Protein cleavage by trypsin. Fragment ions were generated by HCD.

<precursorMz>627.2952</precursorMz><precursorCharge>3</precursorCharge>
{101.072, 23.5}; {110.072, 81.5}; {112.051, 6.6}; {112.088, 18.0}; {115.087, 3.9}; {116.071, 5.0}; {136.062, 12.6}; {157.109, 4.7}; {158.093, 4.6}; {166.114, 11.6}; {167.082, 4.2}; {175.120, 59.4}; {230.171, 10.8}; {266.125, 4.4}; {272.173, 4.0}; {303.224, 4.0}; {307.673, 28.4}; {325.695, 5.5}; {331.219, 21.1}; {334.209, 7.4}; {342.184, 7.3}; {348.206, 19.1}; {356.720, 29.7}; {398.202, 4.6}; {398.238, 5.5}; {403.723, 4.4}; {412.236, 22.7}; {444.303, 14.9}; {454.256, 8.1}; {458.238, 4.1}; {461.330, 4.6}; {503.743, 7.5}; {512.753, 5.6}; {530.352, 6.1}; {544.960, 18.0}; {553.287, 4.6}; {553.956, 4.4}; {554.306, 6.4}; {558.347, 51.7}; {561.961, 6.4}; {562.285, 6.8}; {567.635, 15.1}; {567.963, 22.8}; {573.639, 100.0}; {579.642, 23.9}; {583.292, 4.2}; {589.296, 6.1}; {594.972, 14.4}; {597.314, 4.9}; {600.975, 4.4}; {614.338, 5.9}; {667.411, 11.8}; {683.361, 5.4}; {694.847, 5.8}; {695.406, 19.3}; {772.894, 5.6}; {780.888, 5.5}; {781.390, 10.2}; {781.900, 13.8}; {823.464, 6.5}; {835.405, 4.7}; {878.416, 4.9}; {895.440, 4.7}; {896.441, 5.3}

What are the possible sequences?
(+229.16)-TINHQM(+15.99)ES(+79.97)PGERR
How sure: near certain, 99%
Runners-up: -

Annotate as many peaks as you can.
175.120 y1, 166.114 y2++, 614.338 y5, 307.673 y5++, 331.219 b1, 444.303 b2, 558.347 b3, 695.406 b4, 348.206 b4++, 823.464 b5, 412.236 b5++, 157.109 y1-H2O, 158.093 y1-NH3, 597.314 y5-NH3, 683.361 y6-H3PO4, 342.184 y6-H3PO4++, 403.723 b5-NH3++, 303.224 a1, 530.352 a3, 667.411 a4, 266.125 internal-HQ, 101.072 Imm-Q, 110.072 Imm-H, 112.088 Imm-R-NH3, 230.171 cleaved tag

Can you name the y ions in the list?
y1, y2 and y5.

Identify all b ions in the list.
b1, b2, b3, b4 and b5.